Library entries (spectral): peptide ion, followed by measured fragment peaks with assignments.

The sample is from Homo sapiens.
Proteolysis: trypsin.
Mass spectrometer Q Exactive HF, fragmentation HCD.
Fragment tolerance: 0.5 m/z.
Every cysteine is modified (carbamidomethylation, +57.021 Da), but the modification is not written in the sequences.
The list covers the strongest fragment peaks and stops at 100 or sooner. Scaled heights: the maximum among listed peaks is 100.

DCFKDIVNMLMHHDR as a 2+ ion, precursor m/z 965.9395
276.09 100.0 b2
1152.54 94.8 y9
1380.61 84.7 y11
1053.43 78.9 y8
129.10 65.5
666.25 54.8 b5
175.21 52.6 y1
1265.59 48.8 y10
133.09 41.8
564.24 39.5 y4
427.21 36.8 y3
695.40 33.7 y5
808.40 31.3 y6
226.21 31.3
297.22 30.4
707.33 26.9
332.15 26.3
939.48 24.5 y7
690.41 24.3
648.26 22.4 b5-18
199.14 22.4
410.12 22.2
437.21 20.8
467.16 20.6
185.23 20.5
619.34 20.5
187.17 20.1
362.23 19.8
551.28 19.5 b4
239.15 18.8
244.18 18.8
391.17 18.7
1135.49 18.7 y9-17
259.00 18.4
201.19 18.4
504.25 18.3
204.16 18.3
838.34 18.3
779.38 18.2 b6
159.11 18.1
251.13 18.1
242.18 17.1
491.20 17.0
508.29 16.7
423.18 16.7 b3
361.23 16.7
296.14 16.5
267.13 16.4
483.89 16.1
978.37 16.1
1248.55 16.0
229.11 15.9
649.25 15.9
373.19 15.8
466.17 15.8
157.19 15.6
214.21 15.5
248.14 15.3 a2
763.40 15.1
442.24 15.1
1036.45 15.1 y8-17
352.27 14.7
379.12 14.6
1363.67 14.6 y11-17
1091.55 14.5
367.34 14.5
357.19 14.4
595.28 14.2
227.15 14.1
1153.59 14.0 y9 isotope
275.14 14.0
328.23 13.8
490.25 13.8
751.37 13.8 a6
547.24 13.7 y4-17
389.26 13.7
396.25 13.5
879.36 13.5
397.33 13.4
355.21 13.3
727.41 13.3
120.27 13.3
217.27 13.2
324.20 13.1
340.17 12.9
1206.50 12.7
395.21 12.7 a3
585.48 12.7
354.21 12.7
211.15 12.5
400.21 12.5
356.12 12.4
254.26 12.4
708.31 12.4
436.25 12.4
948.40 12.2
678.27 12.1 y5-17
280.17 12.0
949.41 11.9
200.21 11.8
Confidence: secure, 99%

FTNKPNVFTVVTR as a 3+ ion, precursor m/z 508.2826
575.35 100.0 y5
1032.62 86.0 y9
120.20 58.8 imm. F
474.30 51.6 y4
722.44 50.4 y6
375.21 37.5 y3
176.12 37.2
129.09 35.6
221.14 32.9 a2
1033.58 26.3 y9 isotope
175.16 23.7 y1
801.41 21.1 b7
226.12 20.9
702.34 18.8 b6
173.17 17.0
249.12 16.4 b2
311.16 15.3
201.13 14.7
294.18 14.2
576.35 13.9 y5 isotope
276.19 13.6 y2
387.32 13.5
1014.64 13.1
259.14 13.0 y2-17
580.95 12.9 y10(2+)
212.20 12.2
209.15 11.9
723.40 11.9 y6 isotope
243.20 11.8
491.19 10.3 b4
490.30 10.0
395.12 9.5
935.49 9.3 y8
821.49 9.2 y7
358.27 8.9 y3-17
814.44 8.6
231.15 8.2 b2-18
343.18 8.2
475.32 7.9 y4 isotope
620.39 7.6
704.37 7.5
378.39 7.3
525.26 7.2 b9(2+)
147.10 6.9
184.25 6.8
187.11 6.8
439.21 6.8
186.12 6.7
1015.60 6.7
199.23 6.6
327.20 6.5
388.23 6.2
531.29 6.0
626.35 5.9
379.15 5.8
394.20 5.8
458.23 5.8
183.11 5.7
309.15 5.6
802.36 5.5 b7 isotope
516.64 5.4
501.26 5.4
344.22 5.4
557.32 5.4 y5-18
215.09 5.3
773.47 5.3
553.30 5.3
499.47 5.3
198.16 5.3
345.22 5.3
376.23 5.2 y3 isotope
437.20 5.1
480.22 5.0
703.28 5.0 b6 isotope
216.09 5.0
159.05 4.9
121.20 4.9
130.10 4.8
408.06 4.7
685.28 4.6
784.41 4.4
430.16 4.4
237.24 4.4
167.15 4.3
158.13 4.3 y1-17
401.23 4.3 b7(2+)
330.13 4.3
331.22 4.3
654.35 4.3
619.41 4.3
225.17 4.2
288.23 4.2
195.12 4.2
638.19 4.2
326.18 4.1
363.11 4.1 b3
351.27 4.0
227.16 3.9
393.24 3.9
171.22 3.9
Confidence: secure, 99%

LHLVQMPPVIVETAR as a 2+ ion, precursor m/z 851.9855
251.10 100.0 b2
364.20 78.3 b3
981.56 71.1 y9
982.57 40.3 y9 isotope
1339.69 34.6 y12
234.09 26.7
1240.67 26.3 y11
223.23 24.8 a2
1340.72 23.4 y12 isotope
1112.53 23.3 y10
407.31 20.8
136.09 20.8
1241.74 20.7 y11 isotope
175.11 19.9 y1
1452.86 19.0 y13
347.22 17.4 y3
226.19 17.3
463.27 17.2 b4
252.12 16.6
166.16 16.0
294.21 15.2
201.18 14.2
1453.84 14.2 y13 isotope
1113.55 14.0 y10 isotope
228.10 13.5 y2-18
1229.63 13.5
185.16 13.3
365.23 12.9 b3 isotope
159.12 11.9
289.15 11.9
178.22 11.7
245.10 11.3
964.59 11.3
199.19 11.1
286.18 11.1
129.15 10.9
341.23 10.7
950.41 10.6
323.23 10.4
183.12 10.2
635.28 10.0
378.15 9.6
379.22 9.6
204.14 9.5
388.12 9.5
227.14 9.4
606.23 9.3
173.15 9.3
346.23 9.2 b3-18
147.08 9.0
1223.65 8.9 y11-17
1228.60 8.5
235.16 8.4
213.17 8.3
506.20 8.2
609.36 8.2
591.30 8.2 b5
157.15 8.1 y1-18
951.40 7.9
130.07 7.8
342.12 7.8
517.14 7.6
788.60 7.6
244.16 7.5
479.10 7.5
478.24 7.4
310.20 7.3
279.16 7.3
348.15 7.1
249.19 7.1
171.18 7.0
350.23 7.0
200.19 6.9
332.25 6.9
476.11 6.8 y4
480.19 6.8
355.16 6.8
344.11 6.8
198.14 6.7
268.16 6.7
825.42 6.7
884.43 6.6 y8
133.13 6.6
233.13 6.6 b2-18
256.20 6.5
340.10 6.5
217.20 6.5
276.25 6.5
361.15 6.5
549.32 6.4
138.15 6.4
357.18 6.3
181.14 6.3
215.13 6.3
339.21 6.2
536.25 6.2
427.03 6.2
258.18 6.0
938.50 6.0
607.31 6.0
Confidence: secure, 99%

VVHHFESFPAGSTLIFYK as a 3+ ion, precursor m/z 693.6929
136.13 100.0 imm. Y
467.19 73.7
620.31 72.1 b5
310.16 67.5 y2
818.33 64.5
457.29 61.9 y3
199.13 61.2 b2
129.15 59.4 y1-18
473.20 57.9 b4
275.23 57.0
409.51 51.6
396.23 47.3
585.35 46.7
836.41 46.2 b7
147.05 45.3 y1
965.46 45.2 b8-18
336.22 45.2 b3
928.53 44.1 y8
185.18 41.9
169.12 40.7
418.75 40.6 b7(2+)
120.28 40.5
749.38 40.0 b6
284.17 39.4
999.55 38.9 y9
1096.59 38.6 y10
445.23 37.4
226.10 36.9
130.10 36.6
141.17 35.9
171.19 35.1 a2
285.20 35.1
483.32 35.0
570.31 34.8 y4
227.07 34.3
527.36 34.2
983.41 33.1 b8
648.32 32.6 b12(2+)
302.13 32.5
341.22 31.8
422.26 31.2
313.18 31.2
478.43 30.8
175.18 30.3
675.22 30.0
375.24 29.9 b6(2+)
228.06 28.9
359.29 28.5
215.17 28.0
217.12 28.0
683.68 26.9
412.28 26.5
509.29 26.4
929.57 26.3 y8 isotope
207.17 26.1
676.33 25.9
491.26 25.1
361.12 25.1
638.24 24.8
155.12 24.5
187.11 24.1
1182.65 23.8
258.14 23.7
126.14 23.7
186.15 23.5
247.17 23.4
640.37 23.1
369.35 23.1
442.40 23.1
231.14 23.0
587.46 22.9
472.23 22.7
235.19 22.7
245.14 22.6
283.17 22.2
414.16 22.1
201.13 22.1
378.29 22.0
1076.56 21.9
229.18 21.8
200.20 21.8
213.20 21.7
214.13 21.5
415.25 21.4
630.39 20.9
966.55 20.8 b8-18 isotope
339.16 20.6
311.18 20.6
501.29 20.5
946.45 20.5
257.11 20.5
183.14 20.5
955.60 20.4
204.14 20.2
567.48 19.9 b10-18(2+)
249.15 19.7
586.25 19.6
262.18 19.6
464.37 19.5
137.07 19.5
Confidence: secure, 99%